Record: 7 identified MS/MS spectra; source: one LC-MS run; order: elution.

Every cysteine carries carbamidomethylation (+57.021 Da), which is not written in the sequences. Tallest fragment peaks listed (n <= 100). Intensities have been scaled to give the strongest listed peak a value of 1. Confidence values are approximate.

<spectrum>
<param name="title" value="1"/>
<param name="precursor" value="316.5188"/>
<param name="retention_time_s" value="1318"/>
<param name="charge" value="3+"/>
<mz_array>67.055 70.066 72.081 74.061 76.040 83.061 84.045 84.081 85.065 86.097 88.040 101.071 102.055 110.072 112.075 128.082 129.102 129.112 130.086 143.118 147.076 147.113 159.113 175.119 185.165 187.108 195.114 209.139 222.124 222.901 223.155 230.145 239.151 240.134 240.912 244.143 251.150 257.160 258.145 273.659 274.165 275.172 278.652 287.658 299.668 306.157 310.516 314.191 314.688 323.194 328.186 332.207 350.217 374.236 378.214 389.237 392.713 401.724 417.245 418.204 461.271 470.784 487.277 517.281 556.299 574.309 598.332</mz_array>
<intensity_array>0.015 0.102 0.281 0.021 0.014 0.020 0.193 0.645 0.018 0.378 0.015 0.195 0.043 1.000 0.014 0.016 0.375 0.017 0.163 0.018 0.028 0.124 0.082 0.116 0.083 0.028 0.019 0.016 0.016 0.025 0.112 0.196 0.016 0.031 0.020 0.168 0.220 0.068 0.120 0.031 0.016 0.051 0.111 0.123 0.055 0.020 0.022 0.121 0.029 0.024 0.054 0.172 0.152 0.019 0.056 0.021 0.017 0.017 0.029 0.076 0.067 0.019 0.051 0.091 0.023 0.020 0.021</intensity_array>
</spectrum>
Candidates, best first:
1. HLVHSVQK: 99%
PTMs: none
Calculated monoisotopic mass: 946.5348 Da
What each peak is:
- 110.072: Imm-H
- 84.081: Imm-K-NH3
- 86.097: Imm-L/I
- 129.102: y1-H2O
- 72.081: Imm-V
- 251.150: b2
- 101.071: Imm-Q
- 84.045: Imm-Q-NH3
- 332.207: b3-H2O
- 244.143: b4(2+)
- 130.086: y1-NH3
- 350.217: b3
- 147.113: y1
- 287.658: b5(2+)
- 258.145: y2-NH3
- 223.155: a2
- 278.652: b5-H2O(2+)
- 159.113: int. SV-CO
- 257.160: y2-H2O
- 461.271: y4
- 299.668: y5(2+)
- 328.186: b6-H2O(2+)
- 487.277: b4
- 275.172: y2
- 187.108: int. SV
- 556.299: b5-H2O
- 310.516: p-H2O(3+)
- 74.061: y1(2+)
- 598.332: y5
- 574.309: b5
- 374.236: y3

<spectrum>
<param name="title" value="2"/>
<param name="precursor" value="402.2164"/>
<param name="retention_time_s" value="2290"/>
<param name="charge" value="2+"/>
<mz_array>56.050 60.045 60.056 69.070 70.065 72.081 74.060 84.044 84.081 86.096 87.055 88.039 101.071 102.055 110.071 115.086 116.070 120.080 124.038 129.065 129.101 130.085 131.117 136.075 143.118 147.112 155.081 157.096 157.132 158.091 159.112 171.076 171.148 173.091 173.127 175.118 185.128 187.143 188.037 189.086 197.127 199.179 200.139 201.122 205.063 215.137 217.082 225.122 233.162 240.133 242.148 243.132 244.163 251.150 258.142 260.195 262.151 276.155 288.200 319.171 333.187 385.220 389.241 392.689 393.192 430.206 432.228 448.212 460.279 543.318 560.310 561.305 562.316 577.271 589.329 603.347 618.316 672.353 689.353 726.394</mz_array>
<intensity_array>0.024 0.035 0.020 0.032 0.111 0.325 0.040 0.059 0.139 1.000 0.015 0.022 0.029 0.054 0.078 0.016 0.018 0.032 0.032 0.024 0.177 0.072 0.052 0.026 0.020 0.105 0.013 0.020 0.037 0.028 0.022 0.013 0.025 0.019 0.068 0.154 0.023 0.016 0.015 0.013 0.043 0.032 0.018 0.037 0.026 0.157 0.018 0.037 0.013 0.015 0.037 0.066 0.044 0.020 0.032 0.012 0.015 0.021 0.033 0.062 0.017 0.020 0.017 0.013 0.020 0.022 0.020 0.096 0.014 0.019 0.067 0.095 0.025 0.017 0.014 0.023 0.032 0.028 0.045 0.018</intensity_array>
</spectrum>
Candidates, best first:
1. ELIEGSR: 95%
PTMs: none
Calculated monoisotopic mass: 802.4185 Da
What each peak is:
- 86.096: Imm-L/I
- 215.137: a2
- 175.118: y1
- 448.212: y4
- 243.132: b2
- 319.171: y3
- 84.044: Imm-E-H2O
- 102.055: a1
- 225.122: b2-H2O
- 60.045: Imm-S
- 158.091: y1-NH3
- 430.206: y4-H2O
- 262.151: y2

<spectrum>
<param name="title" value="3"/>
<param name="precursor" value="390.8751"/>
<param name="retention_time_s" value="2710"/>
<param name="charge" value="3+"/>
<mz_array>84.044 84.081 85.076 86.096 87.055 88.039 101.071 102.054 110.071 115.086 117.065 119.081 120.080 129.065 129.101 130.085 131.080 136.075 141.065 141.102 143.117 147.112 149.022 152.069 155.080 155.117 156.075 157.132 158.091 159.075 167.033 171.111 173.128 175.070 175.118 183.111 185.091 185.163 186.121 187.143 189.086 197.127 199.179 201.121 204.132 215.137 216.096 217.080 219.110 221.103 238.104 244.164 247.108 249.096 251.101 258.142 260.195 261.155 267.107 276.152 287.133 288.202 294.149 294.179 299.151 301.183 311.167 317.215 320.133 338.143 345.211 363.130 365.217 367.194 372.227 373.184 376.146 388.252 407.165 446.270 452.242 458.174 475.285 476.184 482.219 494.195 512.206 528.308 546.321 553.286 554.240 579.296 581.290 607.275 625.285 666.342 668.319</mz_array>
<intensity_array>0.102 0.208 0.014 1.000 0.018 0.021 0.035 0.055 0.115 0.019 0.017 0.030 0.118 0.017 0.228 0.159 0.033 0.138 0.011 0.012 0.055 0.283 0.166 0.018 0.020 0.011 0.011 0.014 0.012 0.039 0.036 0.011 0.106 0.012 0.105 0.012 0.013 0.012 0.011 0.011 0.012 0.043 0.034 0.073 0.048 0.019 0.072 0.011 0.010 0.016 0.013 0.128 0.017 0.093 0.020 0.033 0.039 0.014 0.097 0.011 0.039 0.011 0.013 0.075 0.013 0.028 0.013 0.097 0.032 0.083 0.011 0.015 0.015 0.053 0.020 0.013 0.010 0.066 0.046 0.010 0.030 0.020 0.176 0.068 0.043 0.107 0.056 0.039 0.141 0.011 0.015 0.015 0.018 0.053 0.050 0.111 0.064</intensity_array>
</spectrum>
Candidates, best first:
1. EHASSLASAGLK: 99%
PTMs: none
Calculated monoisotopic mass: 1169.6041 Da
What each peak is:
- 86.096: Imm-L/I
- 147.112: y1
- 129.101: y1-H2O
- 84.081: Imm-K-NH3
- 475.285: y5
- 130.085: y1-NH3
- 546.321: y6
- 110.071: Imm-H
- 494.195: b5-H2O
- 173.128: int. SL-CO
- 84.044: Imm-E-H2O
- 267.107: b2
- 317.215: y3
- 249.096: b2-H2O
- 338.143: b3
- 201.121: int. SL
- 216.096: int. SAG
- 388.252: y4
- 512.206: b5
- 143.117: int. GL-CO
- 102.054: a1
- 607.275: b6-H2O
- 625.285: b6
- 407.165: b4-H2O
- 260.195: y2
- 159.075: int. AS
- 287.133: int. ASAG
- 528.308: y6-H2O
- 101.071: int. AG-CO
- 131.080: int. AS-CO
- 320.133: b3-H2O
- 129.065: int. AG
- 183.111: int. SL-H2O
- 175.070: int. SS
- 171.111: int. GL
- 141.065: int. AS-H2O

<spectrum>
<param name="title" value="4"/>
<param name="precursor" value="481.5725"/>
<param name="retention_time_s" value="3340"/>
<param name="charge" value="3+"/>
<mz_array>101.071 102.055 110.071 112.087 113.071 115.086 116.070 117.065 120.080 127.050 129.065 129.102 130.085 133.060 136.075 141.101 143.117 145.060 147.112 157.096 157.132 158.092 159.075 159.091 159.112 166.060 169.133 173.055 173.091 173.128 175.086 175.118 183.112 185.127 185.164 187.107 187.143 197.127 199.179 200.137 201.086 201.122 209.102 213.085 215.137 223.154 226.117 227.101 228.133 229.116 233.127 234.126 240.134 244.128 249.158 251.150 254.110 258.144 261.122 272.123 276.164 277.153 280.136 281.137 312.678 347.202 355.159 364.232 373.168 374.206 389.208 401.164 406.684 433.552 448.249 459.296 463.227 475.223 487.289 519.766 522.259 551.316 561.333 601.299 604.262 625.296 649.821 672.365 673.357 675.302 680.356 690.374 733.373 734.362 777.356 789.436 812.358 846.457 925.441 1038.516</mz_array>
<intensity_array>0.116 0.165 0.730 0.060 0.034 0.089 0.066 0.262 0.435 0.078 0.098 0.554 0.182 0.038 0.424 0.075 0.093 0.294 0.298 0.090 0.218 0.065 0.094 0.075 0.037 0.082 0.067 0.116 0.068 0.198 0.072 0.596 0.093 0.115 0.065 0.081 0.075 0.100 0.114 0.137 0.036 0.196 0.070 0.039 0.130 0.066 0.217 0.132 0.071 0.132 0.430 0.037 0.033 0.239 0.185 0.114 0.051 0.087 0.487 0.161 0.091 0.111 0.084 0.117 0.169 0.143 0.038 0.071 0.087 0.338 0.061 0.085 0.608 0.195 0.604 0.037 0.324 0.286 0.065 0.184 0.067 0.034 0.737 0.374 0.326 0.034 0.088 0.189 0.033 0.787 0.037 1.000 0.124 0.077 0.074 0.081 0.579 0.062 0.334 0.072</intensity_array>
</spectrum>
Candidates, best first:
1. GSPYIIHAEGNER: 99%
PTMs: none
Calculated monoisotopic mass: 1441.6950 Da
What each peak is:
- 675.302: y6
- 110.071: Imm-H
- 406.684: y7(2+)
- 175.118: y1
- 812.358: y7
- 136.075: Imm-Y
- 601.299: y10(2+)
- 374.206: int. PYI
- 925.441: y8
- 604.262: y5
- 463.227: y8(2+)
- 145.060: b2
- 475.223: y4
- 117.065: a2
- 433.552: y11(3+)
- 519.766: y9(2+)
- 102.055: Imm-E
- 649.821: y11(2+)
- 127.050: b2-H2O
- 1038.516: y9
- 364.232: int. IIH
- 158.092: y1-NH3
- 487.289: int. PYII
- 112.087: Imm-R-NH3

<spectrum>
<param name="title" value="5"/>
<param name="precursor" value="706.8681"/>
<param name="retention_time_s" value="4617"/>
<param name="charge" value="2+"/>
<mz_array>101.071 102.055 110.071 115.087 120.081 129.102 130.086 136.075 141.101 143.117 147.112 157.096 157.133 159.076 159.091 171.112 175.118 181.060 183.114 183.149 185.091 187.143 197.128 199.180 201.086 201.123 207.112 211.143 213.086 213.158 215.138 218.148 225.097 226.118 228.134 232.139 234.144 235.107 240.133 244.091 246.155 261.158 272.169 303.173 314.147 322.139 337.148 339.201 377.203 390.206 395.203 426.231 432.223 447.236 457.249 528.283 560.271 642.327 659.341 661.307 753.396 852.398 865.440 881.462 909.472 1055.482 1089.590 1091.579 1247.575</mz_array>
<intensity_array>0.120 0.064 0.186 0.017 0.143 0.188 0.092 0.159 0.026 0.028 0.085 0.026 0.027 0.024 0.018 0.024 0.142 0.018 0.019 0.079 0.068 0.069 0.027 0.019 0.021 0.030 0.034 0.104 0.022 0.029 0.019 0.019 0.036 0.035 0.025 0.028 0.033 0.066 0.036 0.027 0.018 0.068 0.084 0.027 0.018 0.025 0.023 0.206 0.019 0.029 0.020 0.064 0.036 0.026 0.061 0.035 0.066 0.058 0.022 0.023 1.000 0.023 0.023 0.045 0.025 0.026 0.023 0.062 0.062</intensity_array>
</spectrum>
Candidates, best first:
1. SFSPLQPGAAPQGR: 99%
PTMs: none
Calculated monoisotopic mass: 1411.7208 Da
What each peak is:
- 753.396: y8
- 339.201: int. PLQ
- 120.081: Imm-F
- 175.118: y1
- 101.071: Imm-Q
- 235.107: b2
- 426.231: int. SPLQ
- 1091.579: y11
- 457.249: y4
- 642.327: b6-H2O
- 881.462: y9
- 240.133: int. AAP
- 528.283: y5
- 226.118: int. PGA
- 207.112: a2
- 232.139: y2
- 322.139: b3
- 377.203: y8(2+)

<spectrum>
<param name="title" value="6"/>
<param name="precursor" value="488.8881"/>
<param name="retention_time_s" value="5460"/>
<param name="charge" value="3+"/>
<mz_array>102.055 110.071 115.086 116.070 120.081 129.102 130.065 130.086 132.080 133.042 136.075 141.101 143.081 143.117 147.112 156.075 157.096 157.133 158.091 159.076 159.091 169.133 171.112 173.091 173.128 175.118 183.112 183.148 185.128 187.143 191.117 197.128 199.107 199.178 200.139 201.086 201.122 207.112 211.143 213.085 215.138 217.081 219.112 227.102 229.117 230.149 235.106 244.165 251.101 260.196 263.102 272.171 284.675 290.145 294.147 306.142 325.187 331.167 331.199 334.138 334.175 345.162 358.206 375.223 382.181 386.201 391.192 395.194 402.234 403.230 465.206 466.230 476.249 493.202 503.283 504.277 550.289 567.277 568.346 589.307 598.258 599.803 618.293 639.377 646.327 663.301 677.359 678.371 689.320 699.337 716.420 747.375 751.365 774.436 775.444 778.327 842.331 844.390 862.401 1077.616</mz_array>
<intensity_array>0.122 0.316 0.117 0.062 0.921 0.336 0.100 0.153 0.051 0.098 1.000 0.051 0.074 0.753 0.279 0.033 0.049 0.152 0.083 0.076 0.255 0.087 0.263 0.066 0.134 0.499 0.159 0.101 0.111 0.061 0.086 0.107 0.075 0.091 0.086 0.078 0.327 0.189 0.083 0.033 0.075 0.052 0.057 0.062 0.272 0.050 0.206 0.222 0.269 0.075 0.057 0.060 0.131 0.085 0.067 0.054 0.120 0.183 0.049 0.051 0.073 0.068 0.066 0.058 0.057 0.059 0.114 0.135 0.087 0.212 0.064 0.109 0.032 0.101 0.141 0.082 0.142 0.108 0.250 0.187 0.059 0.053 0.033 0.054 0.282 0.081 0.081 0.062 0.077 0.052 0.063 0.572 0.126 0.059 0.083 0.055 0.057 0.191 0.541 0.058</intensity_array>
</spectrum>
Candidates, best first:
1. GLYAAFDCTATM(+15.99)K: 99%
PTMs: oxidation on M12
Calculated monoisotopic mass: 1463.6425 Da
What each peak is:
- 136.075: Imm-Y
- 120.081: Imm-F
- 143.117: a2
- 129.102: y1-H2O
- 147.112: y1
- 171.112: b2
- 130.086: y1-NH3
- 503.283: y5-CH4SO
- 395.194: y3
- 466.230: y4
- 567.277: y5
- 133.042: Imm-C(cam)
- 402.234: y4-CH4SO
- 334.175: b3
- 294.147: y2
- 842.331: y7
- 306.142: int. YAA
- 334.138: int. AFD
- 230.149: y2-CH4SO
- 331.199: y3-CH4SO
- 476.249: b5

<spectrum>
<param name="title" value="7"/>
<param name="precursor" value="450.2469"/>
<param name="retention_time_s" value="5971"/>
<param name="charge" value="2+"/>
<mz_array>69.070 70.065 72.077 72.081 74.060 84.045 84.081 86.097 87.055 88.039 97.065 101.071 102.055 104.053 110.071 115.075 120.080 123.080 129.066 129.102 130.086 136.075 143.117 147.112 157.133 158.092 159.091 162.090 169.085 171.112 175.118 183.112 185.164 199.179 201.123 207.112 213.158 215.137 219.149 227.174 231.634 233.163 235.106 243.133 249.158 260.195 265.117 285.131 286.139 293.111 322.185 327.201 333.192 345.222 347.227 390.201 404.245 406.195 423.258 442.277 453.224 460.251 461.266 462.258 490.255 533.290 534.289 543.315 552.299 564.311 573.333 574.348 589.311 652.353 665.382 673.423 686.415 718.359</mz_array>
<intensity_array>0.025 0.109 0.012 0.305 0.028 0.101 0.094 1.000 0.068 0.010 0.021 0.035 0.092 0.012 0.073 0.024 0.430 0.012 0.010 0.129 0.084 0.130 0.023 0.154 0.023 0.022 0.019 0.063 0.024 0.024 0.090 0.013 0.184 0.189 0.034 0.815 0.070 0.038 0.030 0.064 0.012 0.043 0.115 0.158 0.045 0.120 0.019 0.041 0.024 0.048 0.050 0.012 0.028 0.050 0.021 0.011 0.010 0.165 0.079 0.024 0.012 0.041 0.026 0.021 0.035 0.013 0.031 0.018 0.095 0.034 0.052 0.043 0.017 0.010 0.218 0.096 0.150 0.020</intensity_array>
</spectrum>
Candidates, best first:
1. SFIEYIK: 98%
PTMs: none
Calculated monoisotopic mass: 898.4800 Da
What each peak is:
- 86.097: Imm-L/I
- 207.112: a2
- 120.080: Imm-F
- 665.382: y5
- 406.195: int. IEY
- 243.133: int. IE
- 147.112: y1
- 136.075: Imm-Y
- 129.102: y1-H2O
- 260.195: y2
- 235.106: b2
- 84.045: Imm-E-H2O
- 552.299: y4
- 84.081: Imm-K-NH3
- 102.055: Imm-E
- 130.086: y1-NH3
- 423.258: y3
- 293.111: int. EY
- 215.137: int. IE-CO
- 534.289: y4-H2O
- 333.192: y5(2+)
- 265.117: int. EY-CO
- 390.201: int. FIE

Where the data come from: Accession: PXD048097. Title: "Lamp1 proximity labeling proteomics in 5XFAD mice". The origin of the sample is Mus musculus. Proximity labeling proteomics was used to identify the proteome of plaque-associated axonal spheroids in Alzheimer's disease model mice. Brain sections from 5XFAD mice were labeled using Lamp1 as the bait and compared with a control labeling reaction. Sample details: treatment: proximity labeling with Lamp1 bait. The protein sample was treated with trypsin for digestion. How were the spectra acquired? On Q Exactive, using HCD.